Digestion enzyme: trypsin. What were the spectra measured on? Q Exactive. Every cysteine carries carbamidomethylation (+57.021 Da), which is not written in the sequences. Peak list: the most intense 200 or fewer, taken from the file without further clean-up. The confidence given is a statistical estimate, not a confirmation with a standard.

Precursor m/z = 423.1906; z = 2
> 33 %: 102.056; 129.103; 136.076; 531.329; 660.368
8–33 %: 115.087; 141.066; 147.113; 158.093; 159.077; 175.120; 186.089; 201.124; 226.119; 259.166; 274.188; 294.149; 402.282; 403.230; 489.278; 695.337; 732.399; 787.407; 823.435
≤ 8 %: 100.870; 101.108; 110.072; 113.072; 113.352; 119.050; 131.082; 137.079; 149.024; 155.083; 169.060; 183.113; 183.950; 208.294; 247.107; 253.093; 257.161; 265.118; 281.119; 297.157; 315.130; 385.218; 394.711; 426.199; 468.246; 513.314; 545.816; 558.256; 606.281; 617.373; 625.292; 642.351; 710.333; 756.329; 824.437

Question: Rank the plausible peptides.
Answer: ASETYM[Oxidation]K
Confidence: 95%

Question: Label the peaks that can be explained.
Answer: y1+ at 147.113, y2+ at 294.149, y4+ at 558.256, b2+ at 159.077, y1-H2O+ at 129.103, y6-CH4SO+ at 710.333, y6-H2O+ at 756.329, b2-H2O+ at 141.066, a2+ at 131.082, immonium K at 101.108, immonium E at 102.056, immonium Y at 136.076, immonium Y 13C at 137.079
Likely also present: KNAEYEEVRK [z=3] - y3+ at 402.282, y4+ at 531.329, y5+ at 660.368, y6+ at 823.435